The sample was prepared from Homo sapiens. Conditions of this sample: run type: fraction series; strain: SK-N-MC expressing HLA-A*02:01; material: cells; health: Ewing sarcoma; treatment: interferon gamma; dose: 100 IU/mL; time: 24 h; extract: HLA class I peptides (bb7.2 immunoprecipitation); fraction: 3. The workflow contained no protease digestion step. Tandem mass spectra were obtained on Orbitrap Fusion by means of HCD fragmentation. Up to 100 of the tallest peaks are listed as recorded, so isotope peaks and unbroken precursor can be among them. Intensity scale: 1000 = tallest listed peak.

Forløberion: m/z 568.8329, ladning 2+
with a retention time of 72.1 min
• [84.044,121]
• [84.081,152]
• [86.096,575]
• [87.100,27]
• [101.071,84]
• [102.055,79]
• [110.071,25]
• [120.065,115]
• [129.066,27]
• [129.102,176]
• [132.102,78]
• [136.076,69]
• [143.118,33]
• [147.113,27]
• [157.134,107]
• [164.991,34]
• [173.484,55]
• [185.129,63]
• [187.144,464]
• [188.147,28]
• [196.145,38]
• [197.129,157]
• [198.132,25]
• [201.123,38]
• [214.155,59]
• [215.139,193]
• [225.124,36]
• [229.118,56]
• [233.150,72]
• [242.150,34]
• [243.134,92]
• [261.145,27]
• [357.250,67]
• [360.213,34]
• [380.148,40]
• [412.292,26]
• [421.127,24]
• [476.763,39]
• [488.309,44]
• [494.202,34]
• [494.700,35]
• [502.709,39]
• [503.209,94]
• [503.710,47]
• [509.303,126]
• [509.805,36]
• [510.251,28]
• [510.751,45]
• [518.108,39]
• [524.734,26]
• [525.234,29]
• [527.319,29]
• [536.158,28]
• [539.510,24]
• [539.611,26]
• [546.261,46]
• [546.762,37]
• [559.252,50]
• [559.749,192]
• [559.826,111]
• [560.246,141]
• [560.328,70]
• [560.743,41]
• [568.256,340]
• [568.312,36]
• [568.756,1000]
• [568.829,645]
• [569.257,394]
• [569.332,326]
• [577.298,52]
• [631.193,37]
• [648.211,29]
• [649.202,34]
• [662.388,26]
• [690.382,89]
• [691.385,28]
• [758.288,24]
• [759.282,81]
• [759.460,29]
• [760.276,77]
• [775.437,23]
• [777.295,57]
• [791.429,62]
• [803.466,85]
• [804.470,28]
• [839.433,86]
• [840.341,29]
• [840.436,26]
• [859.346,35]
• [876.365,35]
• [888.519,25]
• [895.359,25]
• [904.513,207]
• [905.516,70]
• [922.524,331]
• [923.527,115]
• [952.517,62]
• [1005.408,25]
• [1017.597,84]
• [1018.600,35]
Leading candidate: TLYDKGLLLT
Assignment confidence: near certain
Could also be: none found
Mods: none | Calculated monoisotopic mass: 1135.6489 Da | Bond coverage: 5 of 9 | From protein: Ribosomal oxygenase 1 (RIOX1, Q9H6W3) | Species: Homo sapiens | Precursor neutral mass: 1135.651 Da | Order not shown by the fragments: T1-L2, D4-L7
Ion assignments:
- 84.081: imm. K-NH3
- 86.096: imm. L/I
- 87.100: imm. L/I 13C
- 102.055: y1-H2O
- 120.065: y1
- 136.076: imm. Y
- 187.144: a2
- 188.147: a2 13C
- 197.129: b2-H2O
- 198.132: b2-H2O 13C
- 215.139: b2
- 233.150: y2
- 412.292: int(KGLL)
- 509.303: b9++
- 509.805: b9++ 13C
- 559.826: precursor-H2O++
- 560.328: precursor-H2O++ 13C
- 568.829: precursor++
- 569.332: precursor++ 13C
- 759.460: y7
- 791.429: b7
- 904.513: b8
- 905.516: b8 13C
- 922.524: y8
- 923.527: y8 13C
- 1017.597: b9
- 1018.600: b9 13C